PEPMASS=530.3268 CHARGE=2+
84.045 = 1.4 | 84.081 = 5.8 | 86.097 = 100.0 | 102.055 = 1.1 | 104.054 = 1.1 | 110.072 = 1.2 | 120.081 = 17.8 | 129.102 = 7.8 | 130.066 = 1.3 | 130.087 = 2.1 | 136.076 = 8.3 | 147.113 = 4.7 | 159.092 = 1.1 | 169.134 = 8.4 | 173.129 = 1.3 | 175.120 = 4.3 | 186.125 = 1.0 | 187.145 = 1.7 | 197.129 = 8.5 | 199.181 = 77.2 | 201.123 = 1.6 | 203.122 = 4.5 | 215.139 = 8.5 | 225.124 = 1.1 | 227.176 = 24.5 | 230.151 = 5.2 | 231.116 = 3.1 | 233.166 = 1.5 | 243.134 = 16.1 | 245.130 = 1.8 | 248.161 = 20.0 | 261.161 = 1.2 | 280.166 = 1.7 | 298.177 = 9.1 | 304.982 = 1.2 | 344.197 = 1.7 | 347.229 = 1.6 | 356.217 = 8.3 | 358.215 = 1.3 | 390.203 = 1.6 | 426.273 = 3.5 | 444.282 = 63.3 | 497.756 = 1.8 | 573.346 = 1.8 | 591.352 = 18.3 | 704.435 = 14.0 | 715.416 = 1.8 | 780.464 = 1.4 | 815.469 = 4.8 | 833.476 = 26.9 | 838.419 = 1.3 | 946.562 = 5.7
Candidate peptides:
1. LLELFPVTK	0.99
Formula: C52H86N10O13; Error: +1.4 ppm; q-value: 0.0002; Protein: W2 domain-containing protein (DPMN_001993, A0A9D4MLZ7); Position in protein: 269-277; Protein's organism: Dreissena polymorpha; Observed mass: 1058.639 Da; Order not fixed by the main ion series: none
Fragment matches: {"imm. E-H2O": 84.045, "imm. K-NH3": 84.081, "imm. L/I": 86.097, "imm. E": 102.055, "imm. F": 120.081, "y1-H2O": 129.102, "y1-NH3": 130.087, "y1": 147.113, "internal PV-CO": 169.134, "internal VT-CO": 173.129, "internal PV": 197.129, "a2": 199.181, "internal VT": 201.123, "internal LE-CO": 215.139, "internal LE-H2O": 225.124, "b2": 227.176, "y2-H2O": 230.151, "internal LF-CO": 233.166, "internal LE": 243.134, "internal FP": 245.130, "y2": 248.161, "internal LF": 261.161, "internal PVT-H2O": 280.166, "internal PVT": 298.177, "internal FPV": 344.197, "y3": 347.229, "b3": 356.217, "internal LFP": 358.215, "internal ELF": 390.203, "y4-H2O": 426.273, "y4": 444.282, "y5-H2O": 573.346, "y5": 591.352, "y6": 704.435, "y7-H2O": 815.469, "y7": 833.476, "y8": 946.562}

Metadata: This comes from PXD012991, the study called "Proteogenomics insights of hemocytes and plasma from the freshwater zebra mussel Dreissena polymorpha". Sample source (organism): Dreissena polymorpha. Proteins were subjected to digestion with trypsin. Measurements were performed with Q Exactive as the instrument.